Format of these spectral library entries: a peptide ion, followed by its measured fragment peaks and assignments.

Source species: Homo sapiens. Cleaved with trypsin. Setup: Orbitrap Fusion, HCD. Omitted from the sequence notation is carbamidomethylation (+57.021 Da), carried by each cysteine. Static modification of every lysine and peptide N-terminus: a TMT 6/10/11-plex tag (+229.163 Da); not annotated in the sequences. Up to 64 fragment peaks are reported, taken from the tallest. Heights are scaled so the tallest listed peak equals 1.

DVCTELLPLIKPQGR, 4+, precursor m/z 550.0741
101.071 : 0.031 immonium Q
102.055 : 0.089 immonium E
136.076 : 0.041
173.459 : 0.044
183.149 : 0.035
187.071 : 0.085
198.087 : 0.045
211.144 : 0.040
230.170 : 0.061 tag ion
276.167 : 0.031
298.666 : 0.053
322.187 : 0.041
365.226 : 0.046
376.276 : 0.075
379.915 : 0.044 y_8³⁺
380.251 : 0.070
386.214 : 0.031
407.758 : 0.030 y_5²⁺
408.692 : 0.046
432.294 : 0.062
433.297 : 0.746
442.323 : 0.067
444.265 : 0.053 b_2
444.773 : 0.035
457.252 : 0.074 y_4
464.301 : 0.076 y_6²⁺
513.286 : 0.034
518.293 : 0.037
520.843 : 0.058 y_7²⁺
532.366 : 0.218
543.314 : 0.131
552.319 : 0.072
568.868 : 0.034
569.369 : 1.000 y_8²⁺
572.325 : 0.061
589.333 : 0.082
589.391 : 0.245
600.278 : 0.044
604.297 : 0.066 b_3
619.398 : 0.277
625.912 : 0.098 y_9²⁺
660.367 : 0.072
681.487 : 0.034 int. PLIK
682.446 : 0.040
682.955 : 0.043
687.333 : 0.043 b_4-H2O
700.385 : 0.086
702.476 : 0.332
705.344 : 0.056 b_4
730.433 : 0.037
747.459 : 0.041
759.497 : 0.324
761.416 : 0.198
771.421 : 0.189
806.393 : 0.030 a_5
834.388 : 0.354 b_5
887.538 : 0.030
888.540 : 0.335
947.472 : 0.201 b_6
980.606 : 0.054
983.614 : 0.038
1016.599 : 0.053
1085.620 : 0.128
1103.630 : 0.046
Conf.: 99%

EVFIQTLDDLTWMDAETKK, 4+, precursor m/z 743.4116
101.071 : 0.092 immonium Q
120.081 : 0.268 immonium F
159.091 : 0.245 immonium W
173.458 : 0.576
187.144 : 0.091 int. TL-CO
212.103 : 0.161
215.139 : 0.144 int. TL
230.170 : 0.236 tag ion
330.166 : 0.077 int. TLD
344.145 : 0.100 int. LDD
359.721 : 0.143
376.276 : 0.358 y_1
417.794 : 0.164 y_3²⁺
423.750 : 0.084
445.193 : 0.155 int. TLDD
458.280 : 0.199 b_2
465.268 : 0.292
474.275 : 0.110
474.776 : 0.110
482.316 : 0.103 y_4²⁺
517.281 : 0.083
517.834 : 0.444 y_5²⁺
521.811 : 0.090
537.275 : 0.094
571.366 : 0.079
575.347 : 0.568 y_6²⁺
577.355 : 0.097 a_3
586.411 : 0.203
605.350 : 0.845 b_3
636.838 : 0.079
640.869 : 0.746 y_7²⁺
644.372 : 0.119
690.440 : 0.083 a_4
715.411 : 0.203
718.434 : 0.854 b_4
733.409 : 0.106
733.908 : 1.000 y_8²⁺
752.909 : 0.091
772.439 : 0.105
784.432 : 0.824 y_9²⁺
814.524 : 0.126
819.502 : 0.084
831.969 : 0.081 y_10-H2O²⁺
836.942 : 0.140
840.976 : 0.244 y_10²⁺
846.493 : 0.607 b_5
886.478 : 0.206
898.486 : 0.250 y_11²⁺
899.527 : 0.176
929.532 : 0.213 b_6-H2O
947.542 : 0.288 b_6
956.001 : 0.474 y_12²⁺
967.535 : 0.134
1012.538 : 0.105 y_13²⁺
1028.572 : 0.224
1033.570 : 0.127
1090.574 : 0.242
1149.693 : 0.156 y_6
1198.680 : 0.090
1280.730 : 0.116 y_7
1290.682 : 0.299 b_9
1310.695 : 0.077
1332.699 : 0.123
1928.646 : 0.137
Conf.: 99%

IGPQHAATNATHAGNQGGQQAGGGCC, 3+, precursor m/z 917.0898
110.071 : 0.407 immonium H
133.043 : 0.448 immonium C(cam)
173.456 : 0.987
173.465 : 0.233
179.048 : 0.929 y_1
189.098 : 0.304
218.059 : 0.163 int. GC
230.170 : 0.266 tag ion
275.081 : 0.214 int. GGC
315.259 : 0.202 a_1
321.068 : 0.269 y_2-H2O
332.102 : 0.329 int. GGGC
339.079 : 0.976 y_2
343.255 : 0.255 b_1
354.141 : 0.163
371.167 : 0.231 int. AGNQ
381.727 : 0.377 b_5²⁺
396.101 : 0.249 y_3
400.276 : 0.231 b_2
417.245 : 0.377 b_6²⁺
453.122 : 0.189 y_4
510.143 : 0.567 y_5
581.181 : 0.438 y_6
595.826 : 0.184 b_10²⁺
597.392 : 0.172 a_4
625.387 : 0.472 b_4
637.848 : 0.207
646.852 : 0.179
681.347 : 0.218
705.878 : 0.198 b_12-H2O²⁺
715.387 : 0.160
718.358 : 0.162
762.446 : 0.173 b_5
763.448 : 0.177
833.483 : 0.208 b_6
835.930 : 0.183 b_15²⁺
836.433 : 0.340 b_15²⁺ iso1
899.962 : 0.249 b_16²⁺
900.467 : 0.410 b_16²⁺ iso1
904.520 : 0.248 b_7
928.975 : 0.426
956.987 : 0.236 b_18²⁺
957.484 : 0.371 b_18²⁺ iso1
957.986 : 0.574 b_18²⁺ iso2
965.993 : 0.174
1012.505 : 0.170 b_19-NH3²⁺
1021.014 : 0.326 b_19²⁺
1021.511 : 0.759 b_19²⁺ iso1
1072.047 : 0.233
1077.032 : 0.304
1085.042 : 0.161 b_20²⁺
1085.540 : 0.613
1086.043 : 1.000
1120.592 : 0.187
1121.064 : 0.195
1121.559 : 0.386
1150.076 : 0.264
1206.591 : 0.198
1273.687 : 0.218 b_11-H2O
1291.694 : 0.172 b_11
1292.704 : 0.215 b_11 iso1
1428.751 : 0.193 b_12
1429.760 : 0.210 b_12 iso1
1500.792 : 0.174
Conf.: 99%

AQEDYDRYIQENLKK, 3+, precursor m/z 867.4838
138.054 : 0.066
155.126 : 0.083
159.133 : 0.076
173.454 : 0.431
173.464 : 0.318
230.170 : 0.357 tag ion
248.180 : 0.105
301.207 : 0.133 b_1
376.277 : 0.214 y_1
429.265 : 0.068 b_2
554.266 : 0.076 b_7²⁺
558.308 : 0.059 b_3
657.416 : 0.065 y_7-NH3²⁺
673.335 : 0.330 b_4
686.404 : 0.065
692.841 : 0.068
733.535 : 0.088 y_2
742.723 : 0.065
746.431 : 0.061
748.396 : 0.084
750.347 : 0.085
787.452 : 0.085
815.107 : 0.105
815.422 : 0.276
816.102 : 0.241
820.893 : 0.084 b_11²⁺
825.511 : 0.413 y_9²⁺
832.431 : 0.101
833.466 : 0.092
844.117 : 0.056
847.477 : 0.078
853.474 : 0.103
856.134 : 0.063
856.466 : 0.130
861.153 : 0.057
861.476 : 0.250 precursor-H2O³⁺
861.808 : 1.000 precursor-NH3³⁺
878.408 : 0.073
885.507 : 0.141
951.423 : 0.220 b_6
960.658 : 0.089 y_4
964.053 : 0.056
964.551 : 0.507 y_11²⁺
998.542 : 0.083
1001.031 : 0.059
1022.565 : 0.088
1023.450 : 0.163
1081.520 : 0.076
1086.585 : 0.072 y_13²⁺
1113.083 : 0.082 b_14²⁺
1114.090 : 0.085
1122.089 : 0.078
1142.108 : 0.093 y_14-NH3²⁺
1146.607 : 0.058
1150.621 : 0.099 y_14²⁺
1186.136 : 0.143
1206.644 : 0.082
1213.143 : 0.074
1213.644 : 0.261
1217.760 : 0.063 y_6
1221.654 : 0.395
1222.153 : 0.821
1521.734 : 0.115
1928.428 : 0.099
Conf.: 99%